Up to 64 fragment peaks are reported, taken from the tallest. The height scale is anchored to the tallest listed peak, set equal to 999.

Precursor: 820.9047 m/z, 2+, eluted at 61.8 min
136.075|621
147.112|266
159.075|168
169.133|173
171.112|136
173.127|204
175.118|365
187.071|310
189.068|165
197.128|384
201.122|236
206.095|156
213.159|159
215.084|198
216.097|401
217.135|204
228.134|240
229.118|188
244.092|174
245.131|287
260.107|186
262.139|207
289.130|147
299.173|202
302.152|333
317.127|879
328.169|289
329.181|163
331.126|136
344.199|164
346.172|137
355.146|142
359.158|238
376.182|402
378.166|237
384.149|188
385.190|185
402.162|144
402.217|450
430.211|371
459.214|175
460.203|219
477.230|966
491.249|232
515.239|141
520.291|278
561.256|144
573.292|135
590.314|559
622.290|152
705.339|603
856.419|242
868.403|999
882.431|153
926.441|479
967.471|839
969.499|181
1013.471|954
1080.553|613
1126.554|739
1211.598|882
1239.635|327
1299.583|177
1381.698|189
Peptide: GAMGIMLVYDITNDK (99%)
PTMs: none
Formula: C71H117N17O23S2
Precursor error: -0.1 ppm
Matched intensity: 64%
Order taken from the database: G1-M3
Identified fragments: 868.40: y7 | 477.23: y4 | 1211.60: y10 | 317.13: b4 | 967.47: y8 | 136.08: Imm-Y | 1080.55: y9 | 705.34: y6 | 590.31: y5 | 402.22: a5 | 376.18: y3 | 216.10: internal TN | 430.21: b5 | 302.15: internal MGI | 245.13: internal IM | 147.11: y1 | 359.16: y3-NH3 | 378.17: internal VYD | 201.12: internal DI-CO | 491.25: internal LVYD | 460.20: y4-NH3 | 262.14: y2 | 217.14: internal IM-CO | 1381.70: y12 | 229.12: internal DI | 260.11: b3 | 459.21: y4-H2O | 189.07: internal MG | 344.20: internal MLV | 329.18: internal ITN | 213.16: internal LV | 289.13: a4 | 561.26: b6 | 331.13: internal TND | 171.11: internal GI | 573.29: y5-NH3

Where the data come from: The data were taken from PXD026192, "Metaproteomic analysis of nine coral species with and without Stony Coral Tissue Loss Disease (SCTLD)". Sample details: organism: Dichocoenia stokesii; material: coral nubbin (tissue with skeleton). Protease: trypsin. Recorded on Orbitrap Fusion Lumos.